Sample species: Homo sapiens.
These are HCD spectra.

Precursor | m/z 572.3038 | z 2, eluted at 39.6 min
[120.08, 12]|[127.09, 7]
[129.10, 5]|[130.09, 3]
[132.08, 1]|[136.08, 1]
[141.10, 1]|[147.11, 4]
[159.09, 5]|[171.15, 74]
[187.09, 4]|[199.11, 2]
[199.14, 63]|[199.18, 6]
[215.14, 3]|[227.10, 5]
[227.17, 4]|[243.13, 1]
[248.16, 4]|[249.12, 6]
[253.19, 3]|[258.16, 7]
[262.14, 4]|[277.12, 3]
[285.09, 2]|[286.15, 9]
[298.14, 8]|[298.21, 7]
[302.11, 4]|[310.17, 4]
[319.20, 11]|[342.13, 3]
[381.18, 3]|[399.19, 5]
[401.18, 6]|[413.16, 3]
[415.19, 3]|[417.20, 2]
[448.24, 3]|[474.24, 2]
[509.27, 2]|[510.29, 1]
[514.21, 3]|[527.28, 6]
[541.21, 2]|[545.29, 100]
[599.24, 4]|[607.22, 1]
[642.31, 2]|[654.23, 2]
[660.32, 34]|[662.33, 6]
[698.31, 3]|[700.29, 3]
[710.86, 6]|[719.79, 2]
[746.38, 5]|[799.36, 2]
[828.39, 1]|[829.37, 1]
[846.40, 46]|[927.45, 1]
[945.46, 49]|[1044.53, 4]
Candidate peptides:
#1 VVVWDPEATK, probability 99%
Elemental formula: C53H82N12O16
Calculated mass: 1142.5972 Da
Error: -3.6 ppm
Bonds covered: 9 of 9
Species: Homo sapiens
Neutral mass: 1142.593 Da
Peak identities:
mz,ion
129.10,y1-H2O
130.09,y1-NH3
147.11,y1
159.09,immonium W
171.15,a2
199.11,internal-PE-CO
199.14,b2
227.10,internal-PE
248.16,y2
258.16,internal-VW-CO
286.15,internal-VW
298.14,internal-PEA
298.21,b3
302.11,internal-WD
319.20,y3
342.13,internal-DPE
399.19,internal-PEAT
401.18,internal-VWD
413.16,internal-DPEA
415.19,y7-NH3++
448.24,y4
527.28,y5-H2O
545.29,y5
642.31,y6-H2O
660.32,y6
828.39,y7-H2O
829.37,y7-NH3
846.40,y7
927.45,y8-H2O
945.46,y8
1044.53,y9